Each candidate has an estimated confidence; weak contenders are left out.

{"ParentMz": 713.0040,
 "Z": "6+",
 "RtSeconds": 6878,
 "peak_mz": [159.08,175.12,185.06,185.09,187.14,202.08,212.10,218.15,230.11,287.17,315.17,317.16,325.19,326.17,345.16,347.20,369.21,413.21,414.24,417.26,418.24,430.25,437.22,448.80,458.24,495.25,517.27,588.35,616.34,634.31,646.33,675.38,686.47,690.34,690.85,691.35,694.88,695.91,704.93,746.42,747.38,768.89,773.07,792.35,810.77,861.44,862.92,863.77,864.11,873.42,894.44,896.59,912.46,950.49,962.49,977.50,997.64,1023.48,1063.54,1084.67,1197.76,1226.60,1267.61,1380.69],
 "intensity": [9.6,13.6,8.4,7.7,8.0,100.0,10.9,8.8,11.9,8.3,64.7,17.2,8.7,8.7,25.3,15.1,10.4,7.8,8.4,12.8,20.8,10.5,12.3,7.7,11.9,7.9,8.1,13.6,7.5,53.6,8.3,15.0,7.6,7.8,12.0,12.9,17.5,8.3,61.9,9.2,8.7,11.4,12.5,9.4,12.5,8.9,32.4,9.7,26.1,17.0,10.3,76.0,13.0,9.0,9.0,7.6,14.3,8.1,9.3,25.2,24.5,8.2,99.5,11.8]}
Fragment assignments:
175.12 → y1+ +R
347.20 → y3+ +AT
418.24 → y4+ +A
588.35 → y6+ +GL
675.38 → y7+ +S
746.42 → y8+ +A
861.44 → y9+ +D
962.49 → y10+ +T
1063.54 → y11+ +T
1226.60 → y12+ +Y
413.21 → b4+
792.35 → b7+ +SYE
Peptide matches: {"ANNISYEPVPIETNAEAQQQYLAGAC(+57.02)DVYTTDASGLAATR": "high, 90%"}
Calculated mass: 4271.9917 Da; Error: -2.7 ppm; Bonds covered: 12 of 39; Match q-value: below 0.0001; Source protein: Glutamate/glutamine/aspartate/asparagine ABC transporter, periplasmic substrate-binding protein (SPO0519, Q5LW24); Neutral mass: 4271.980 Da; Residues whose order the peaks leave open: A1-I4, S5-E7, P8-V28, G35-L36, A38-T39
Apparently also in the isolation window: SNLVGMGVIPFEFTGGDNRK, 3+, precursor 713.36. Ions: b2+ 202.08, b3+ 315.17, b4+ 414.24, y3+ 417.26, y6+ 646.33, y7+ 747.38, y8+ 894.44, y9+ 1023.48, y11+ 1267.61, y12+ 1380.69

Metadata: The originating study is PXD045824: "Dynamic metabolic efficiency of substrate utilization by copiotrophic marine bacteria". Species listed for the study: Alteromonas macleodii and Ruegeria pomeroyi DSS-3. Sample conditions: strain: DSS-3; material: cells; medium: glucose + acetate. The proteins underwent trypsin digestion. MS instrument: Orbitrap Fusion.